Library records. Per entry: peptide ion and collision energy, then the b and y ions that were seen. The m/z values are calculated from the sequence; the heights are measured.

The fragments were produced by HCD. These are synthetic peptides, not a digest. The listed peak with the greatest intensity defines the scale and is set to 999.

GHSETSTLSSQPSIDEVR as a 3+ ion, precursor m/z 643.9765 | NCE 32
175.119 [40] (y1)
195.088 [50] (b2)
274.187 [70] (y2)
282.120 [20] (b3)
403.230 [70] (y3)
407.190 [30] (b8++)
408.217 [230] (y7++)
411.162 [20] (b4)
450.707 [40] (b9++)
512.210 [40] (b5)
518.257 [70] (y4)
599.242 [30] (b6)
631.341 [60] (y5)
700.290 [150] (b7)
718.373 [140] (y6)
813.374 [120] (b8)
815.426 [999] (y7)
900.406 [50] (b9)
943.484 [40] (y8)
987.438 [20] (b10)
1030.516 [40] (y9)
1115.496 [30] (b11)
1117.548 [40] (y10)

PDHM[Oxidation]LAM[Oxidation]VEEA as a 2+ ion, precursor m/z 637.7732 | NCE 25
213.087 [10] (b2)
219.098 [170] (y2)
341.155 [30] (b6++)
348.140 [110] (y3)
350.146 [10] (b3)
414.673 [440] (b7++)
447.209 [90] (y4)
464.207 [350] (b8++)
497.181 [50] (b4)
528.728 [949] (b9++)
593.249 [999] (b10++)
594.244 [70] (y5)
610.265 [150] (b5)
665.281 [50] (y6)
681.302 [210] (b6)
828.338 [380] (b7)
927.406 [370] (b8)
1056.449 [450] (b9)

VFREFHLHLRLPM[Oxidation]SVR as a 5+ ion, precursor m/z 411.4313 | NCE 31
175.119 [371] (y1)
274.187 [200] (y2)
303.157 [86] (y5++)
361.219 [457] (y3)
375.550 [542] (y9+++)
408.711 [57] (b6++)
413.245 [314] (y10+++)
437.750 [114] (y7++)
445.919 [285] (b10+++)
458.931 [114] (y11+++)
465.253 [29] (b7++)
483.614 [143] (b11+++)
494.292 [714] (y8++)
507.954 [114] (y12+++)
515.965 [29] (b12+++)
532.288 [86] (b4)
562.821 [999] (y9++)
605.308 [57] (y5)
619.364 [314] (y10++)
679.356 [29] (b5)
816.415 [29] (b6)

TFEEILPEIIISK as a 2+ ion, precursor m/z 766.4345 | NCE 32
147.113 [40] (y1)
234.145 [120] (y2)
249.123 [549] (b2)
347.229 [150] (y3)
378.166 [240] (b3)
400.250 [50] (y7++)
460.313 [150] (y4)
507.209 [370] (b4)
573.397 [80] (y5)
620.293 [140] (b5)
702.440 [20] (y6)
733.377 [30] (b6)
799.492 [999] (y7)
912.576 [500] (y8)
1025.661 [210] (y9)
1154.703 [160] (y10)
1283.746 [200] (y11)

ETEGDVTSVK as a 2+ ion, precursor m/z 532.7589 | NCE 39
147.113 [669] (y1)
231.098 [220] (b2)
246.181 [420] (y2)
333.213 [779] (y3)
434.261 [999] (y4)
533.329 [529] (y5)
648.356 [190] (y6)
705.378 [709] (y7)
834.420 [290] (y8)
935.468 [120] (y9)

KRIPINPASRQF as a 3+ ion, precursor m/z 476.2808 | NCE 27
166.086 [30] (y1)
248.174 [40] (b4++)
285.203 [10] (b2)
304.716 [130] (b5++)
353.188 [779] (y6++)
361.737 [170] (b6++)
398.287 [30] (b3)
410.209 [90] (y7++)
410.264 [100] (b7++)
445.782 [110] (b8++)
537.278 [420] (y4)
567.349 [20] (b10++)
608.315 [240] (y5)
608.424 [270] (b5)
631.378 [20] (b11++)
649.870 [20] (y11++)
705.368 [999] (y6)
722.467 [300] (b6)
819.411 [120] (y7)